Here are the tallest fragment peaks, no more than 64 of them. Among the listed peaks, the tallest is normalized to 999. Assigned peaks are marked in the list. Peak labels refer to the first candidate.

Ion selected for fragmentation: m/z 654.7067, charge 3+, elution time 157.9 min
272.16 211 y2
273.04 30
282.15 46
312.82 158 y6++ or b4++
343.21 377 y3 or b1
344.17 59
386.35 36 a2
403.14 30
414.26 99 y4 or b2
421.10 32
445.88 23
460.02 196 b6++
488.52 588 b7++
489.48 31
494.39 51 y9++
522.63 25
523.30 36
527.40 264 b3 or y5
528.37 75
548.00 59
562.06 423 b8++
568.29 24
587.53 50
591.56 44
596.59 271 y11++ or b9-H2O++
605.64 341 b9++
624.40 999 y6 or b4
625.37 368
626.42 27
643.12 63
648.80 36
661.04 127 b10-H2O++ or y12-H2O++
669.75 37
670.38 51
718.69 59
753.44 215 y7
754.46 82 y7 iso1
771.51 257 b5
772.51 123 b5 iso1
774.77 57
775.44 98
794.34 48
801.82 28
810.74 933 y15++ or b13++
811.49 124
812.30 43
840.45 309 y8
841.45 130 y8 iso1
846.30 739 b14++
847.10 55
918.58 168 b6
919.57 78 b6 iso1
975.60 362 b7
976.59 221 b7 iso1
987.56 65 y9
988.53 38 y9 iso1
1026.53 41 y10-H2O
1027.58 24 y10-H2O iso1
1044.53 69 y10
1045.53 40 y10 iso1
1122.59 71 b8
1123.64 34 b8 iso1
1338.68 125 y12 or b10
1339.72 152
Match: [TMT6plex]-LALPFFGFSEPLAAPR 99%
PTMs: a TMT 6/10/11-plex tag on the N-terminus; Molecular formula: C93[13C]4H145N20[15N]O22; Precursor error: +0.3 ppm; Backbone bonds with an ion: 6 of 15; Source protein: Ubiquitin-like modifier-activating enzyme 1 (UBA1, P22314); Protein's organism: Homo sapiens; Neutral mass: 1961.098 Da; Specificity: one end was not made by the enzyme

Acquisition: The material is from Homo sapiens. The sample: fraction: 17. Cleavage enzyme: trypsin. The measurements used Orbitrap Fusion Lumos as the mass spectrometer and CID for fragmentation. The fragment scans are low resolution (about ±0.5 m/z).